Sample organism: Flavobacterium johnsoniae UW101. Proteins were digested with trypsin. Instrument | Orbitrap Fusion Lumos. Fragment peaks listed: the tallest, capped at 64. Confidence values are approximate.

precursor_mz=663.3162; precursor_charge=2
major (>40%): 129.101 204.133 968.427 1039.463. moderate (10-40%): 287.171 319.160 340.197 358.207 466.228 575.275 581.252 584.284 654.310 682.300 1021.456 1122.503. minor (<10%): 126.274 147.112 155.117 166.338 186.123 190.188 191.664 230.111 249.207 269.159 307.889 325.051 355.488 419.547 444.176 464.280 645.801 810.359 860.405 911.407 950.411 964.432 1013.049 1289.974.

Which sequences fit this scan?
GTKAGTQTDFDGK
P(correct): 99%

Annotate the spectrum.
y1	147.11
y2	204.13
y3	319.16
y4	466.23
y5	581.25
y6	682.30
y7	810.36
y8	911.41
y9	968.43
y10	1039.46
y11(2+)	584.28
b3	287.17
b4	358.21
b9	860.41
b11	1122.50
y1-H2O	129.10
y2-H2O	186.12
y9-H2O	950.41
y10-H2O	1021.46
y11-H2O(2+)	575.28
b3-H2O	269.16
b4-H2O	340.20
prec-H2O(2+)	654.31
int TQ	230.11